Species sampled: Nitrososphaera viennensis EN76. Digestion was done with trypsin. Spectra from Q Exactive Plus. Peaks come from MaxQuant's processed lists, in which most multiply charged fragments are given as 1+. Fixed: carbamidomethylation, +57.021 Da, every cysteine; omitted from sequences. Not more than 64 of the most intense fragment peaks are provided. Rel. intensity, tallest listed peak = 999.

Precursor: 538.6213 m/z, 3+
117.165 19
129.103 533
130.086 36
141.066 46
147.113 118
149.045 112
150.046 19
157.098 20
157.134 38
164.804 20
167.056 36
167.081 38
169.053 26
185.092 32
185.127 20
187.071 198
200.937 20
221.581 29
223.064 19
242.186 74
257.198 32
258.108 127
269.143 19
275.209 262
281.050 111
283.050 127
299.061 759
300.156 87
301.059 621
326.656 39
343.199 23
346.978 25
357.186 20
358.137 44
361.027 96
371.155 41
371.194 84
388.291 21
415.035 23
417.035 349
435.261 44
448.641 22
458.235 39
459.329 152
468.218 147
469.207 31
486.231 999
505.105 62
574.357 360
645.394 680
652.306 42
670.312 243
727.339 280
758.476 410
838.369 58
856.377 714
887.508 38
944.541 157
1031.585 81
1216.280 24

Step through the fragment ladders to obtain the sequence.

The precursor at m/z 538.6213 with charge 3+ has a neutral mass of 1612.842 Da.

Starting from water plus a proton (19.018), the y series reads from the C-terminus:
y1 147.113: +128.095 = K
y2 275.209: +128.096 = K
y3 388.291: +113.082 = L/I
y4 459.329: +71.038 = A
y5 574.357: +115.028 = D
y6 645.394: +71.037 = A
y7 758.476: +113.082 = L/I
y8 887.508: +129.032 = E
y9 944.541: +57.033 = G
y10 1031.585: +87.044 = S
Subtracting the last y ion from MH+: 582.26 = an unresolved gap

b ladder (N-terminus first), start = proton (1.007):
b ion 357.186: +356.179 = an unresolved gap
b ion 486.231: +129.045 = E
b ion 670.312: +184.081 = a gap consistent with P + S
b ion 727.339: +57.027 = G
b ion 856.377: +129.038 = E

Between the cleavages of b 486.231 and y 1031.585, by the precursor mass: 97.04 = P

The steps fix (356.179 Da)EPSGELADALKK, where a mass stands for residues that they leave open. Read L as L or I.

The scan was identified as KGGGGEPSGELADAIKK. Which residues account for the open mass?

KGGGG accounts for the 356.179 gap (calc. 356.181).
The peptide's calculated mass is 1612.842 Da.

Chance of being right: 0.99
Ion assignments: 129.103 (y1-H2O), 130.086 (y1-NH3), 147.113 (y1), 157.098 (int PS-CO), 157.134 (int LA-CO), 167.081 (int PS-H2O), 185.092 (int PS), 185.127 (int LA), 187.071 (int GE), 242.186 (int IK), 257.198 (y2-H2O), 258.108 (int ADA), 275.209 (y2), 300.156 (int GEL), 326.656 (b8-H2O^2+), 357.186 (b5), 371.155 (int GEPS), 371.194 (int GELA), 388.291 (y3), 435.261 (y8-H2O^2+), 458.235 (a6), 459.329 (y4), 468.218 (b6-H2O), 469.207 (b6-NH3), 486.231 (b6), 574.357 (y5), 645.394 (y6), 652.306 (b8-H2O), 670.312 (b8), 727.339 (b9), 758.476 (y7), 838.369 (b10-H2O), 856.377 (b10), 887.508 (y8), 944.541 (y9), 1031.585 (y10)